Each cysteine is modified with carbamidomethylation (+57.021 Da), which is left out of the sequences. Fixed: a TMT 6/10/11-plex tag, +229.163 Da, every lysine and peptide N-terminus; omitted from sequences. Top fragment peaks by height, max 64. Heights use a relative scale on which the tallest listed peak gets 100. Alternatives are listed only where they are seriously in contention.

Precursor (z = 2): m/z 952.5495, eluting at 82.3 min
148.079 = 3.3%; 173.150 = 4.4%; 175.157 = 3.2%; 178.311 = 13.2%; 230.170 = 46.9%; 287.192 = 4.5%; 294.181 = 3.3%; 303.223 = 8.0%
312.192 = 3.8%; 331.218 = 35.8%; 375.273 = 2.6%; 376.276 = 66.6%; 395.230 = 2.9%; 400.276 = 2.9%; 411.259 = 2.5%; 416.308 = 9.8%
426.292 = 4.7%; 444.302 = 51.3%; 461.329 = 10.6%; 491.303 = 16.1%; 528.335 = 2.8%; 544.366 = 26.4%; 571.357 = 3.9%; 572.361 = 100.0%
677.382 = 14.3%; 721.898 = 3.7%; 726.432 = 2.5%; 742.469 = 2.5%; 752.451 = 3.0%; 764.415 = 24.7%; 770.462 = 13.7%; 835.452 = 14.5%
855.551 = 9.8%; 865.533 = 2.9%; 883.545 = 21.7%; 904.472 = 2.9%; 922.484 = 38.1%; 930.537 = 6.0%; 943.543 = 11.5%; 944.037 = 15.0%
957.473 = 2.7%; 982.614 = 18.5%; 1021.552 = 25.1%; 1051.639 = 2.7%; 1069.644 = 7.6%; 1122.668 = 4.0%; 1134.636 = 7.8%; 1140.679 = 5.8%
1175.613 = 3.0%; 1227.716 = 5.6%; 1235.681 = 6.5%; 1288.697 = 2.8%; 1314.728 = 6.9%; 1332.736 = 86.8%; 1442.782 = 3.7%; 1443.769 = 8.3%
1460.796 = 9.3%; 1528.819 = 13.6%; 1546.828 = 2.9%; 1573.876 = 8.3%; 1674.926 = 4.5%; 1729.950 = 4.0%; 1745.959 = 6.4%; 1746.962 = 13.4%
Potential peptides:
- TLQPTIVSASWDK (confidence 0.99)
Theoretical neutral mass: 1903.0821 Da
Intensity explained: 88%
Bonds covered: 12 of 12
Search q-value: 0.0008
Order taken from the database: none
Peak labels:
376.276	y1
491.303	y2
677.382	y3
764.415	y4
835.452	y5
922.484	y6
1021.552	y7
1134.636	y8
1235.681	y9
1332.736	y10
1460.796	y11
1573.876	y12
331.218	b1
444.302	b2
572.361	b3
770.462	b5
883.545	b6
982.614	b7
1069.644	b8
1140.679	b9
1227.716	b10
1528.819	b12
904.472	y6-H2O
1314.728	y10-H2O
1442.782	y11-H2O
1443.769	y11-NH3
721.898	y11-H2O^2+
426.292	b2-H2O
752.451	b5-H2O
865.533	b6-H2O
1051.639	b8-H2O
1122.668	b9-H2O
303.223	a1
416.308	a2
544.366	a3
742.469	a5
855.551	a6
943.543	p-H2O^2+
944.037	p-NH3^2+
294.181	int(PTI-H2O)
312.192	int(PTI)
411.259	int(PTIV)
230.170	intact tag

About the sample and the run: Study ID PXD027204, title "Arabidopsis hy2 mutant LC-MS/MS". Sample from Arabidopsis thaliana. Conditions of this sample: strain: Col-4; material: seedlings; genotype: wild type; medium: half-strength Murashige and Skoog, 1% sucrose, agar; fraction: 5. Proteolysis: trypsin. Acquisition: HCD on Orbitrap Fusion Lumos.